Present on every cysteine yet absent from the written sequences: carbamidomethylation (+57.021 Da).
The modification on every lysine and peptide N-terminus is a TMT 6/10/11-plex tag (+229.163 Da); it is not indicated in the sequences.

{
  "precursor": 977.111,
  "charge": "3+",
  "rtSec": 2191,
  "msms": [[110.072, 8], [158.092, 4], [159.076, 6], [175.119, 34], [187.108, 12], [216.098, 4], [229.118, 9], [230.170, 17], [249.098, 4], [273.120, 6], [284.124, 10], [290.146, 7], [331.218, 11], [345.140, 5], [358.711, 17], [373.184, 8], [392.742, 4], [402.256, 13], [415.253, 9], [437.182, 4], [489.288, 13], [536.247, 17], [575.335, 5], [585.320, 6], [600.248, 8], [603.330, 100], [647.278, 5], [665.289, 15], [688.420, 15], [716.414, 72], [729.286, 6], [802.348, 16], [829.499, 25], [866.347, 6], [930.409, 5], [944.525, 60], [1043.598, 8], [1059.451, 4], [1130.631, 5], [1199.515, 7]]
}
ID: TASNIIDVSAADSQGM[+15.9949]EQHEYM[+15.9949]DR 99%
Modified residues: oxidation on M16 and oxidation on M22 | Formula: C116[13C]4H190N33[15N]O47S2 | Calculated mass: 2928.3069 Da | Explained intensity: 91% | Bond coverage: 15 of 23 | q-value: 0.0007 | Taxon: Mus musculus | Order taken from the database: A10-Q18
Marked peaks: {"immonium H": 110.072, "y1-NH3": 158.092, "AS internal": 159.076, "y1": 175.119, "VS internal": 187.108, "SQ internal": 216.098, "ID internal": 229.118, "intact tag": 230.170, "y2-NH3": 273.120, "y2": 290.146, "b1": 331.218, "SAAD internal": 345.140, "y3-CH4SO": 373.184, "b2": 402.256, "y3": 437.182, "b3": 489.288, "y4-CH4SO": 536.247, "a4": 575.335, "b4-H2O": 585.320, "y4": 600.248, "b4": 603.330, "y5-CH4SO": 665.289, "a5": 688.420, "b5": 716.414, "y5": 729.286, "y6-CH4SO": 802.348, "b6": 829.499, "y6": 866.347, "y7-CH4SO": 930.409, "b7": 944.525, "b8": 1043.598, "y8-CH4SO": 1059.451, "b9": 1130.631}

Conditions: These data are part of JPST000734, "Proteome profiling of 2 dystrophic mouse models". Species of origin: Mus musculus. Conditions of this sample: strain: C57BL/6 background; material: tibialis anterior muscle; health: mixed: healthy and Duchenne muscular dystrophy models; time: 80 weeks of age; multiplexed genotypes: wild type, mdx, mdx52 (3 mice each); fraction: IEF fraction 20. For digestion, trypsin was used. Precursors were fragmented using HCD; instrument: Q Exactive.